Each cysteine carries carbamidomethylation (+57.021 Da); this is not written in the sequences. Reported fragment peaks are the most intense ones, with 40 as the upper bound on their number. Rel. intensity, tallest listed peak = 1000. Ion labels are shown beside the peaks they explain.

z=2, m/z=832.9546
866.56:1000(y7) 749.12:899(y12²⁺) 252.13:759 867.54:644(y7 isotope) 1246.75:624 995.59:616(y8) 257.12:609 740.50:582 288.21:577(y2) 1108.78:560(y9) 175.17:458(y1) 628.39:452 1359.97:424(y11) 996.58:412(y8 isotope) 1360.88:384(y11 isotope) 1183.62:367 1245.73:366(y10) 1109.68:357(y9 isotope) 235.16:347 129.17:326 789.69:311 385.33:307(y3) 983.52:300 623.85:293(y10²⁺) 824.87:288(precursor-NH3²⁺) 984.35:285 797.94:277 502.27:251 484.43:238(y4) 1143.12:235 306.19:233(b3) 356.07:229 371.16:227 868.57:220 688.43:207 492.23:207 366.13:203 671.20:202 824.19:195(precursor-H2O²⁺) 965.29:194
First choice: APHNHLEPVWVPLR [99%]
Molecular formula: C78H117N23O18; Calculated monoisotopic mass: 1663.8947 Da

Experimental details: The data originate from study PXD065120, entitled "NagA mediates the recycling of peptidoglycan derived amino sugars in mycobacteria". The material is from Mycolicibacterium smegmatis. Experimental condition: material: whole cells; medium: Middlebrook 7H9; time: mid-exponential phase (OD600 0.8); genotype: nagA deletion mutant. Peptides were produced with trypsin as the protease. MS used: Orbitrap Fusion. Expect fragment mass errors of up to 0.5 m/z.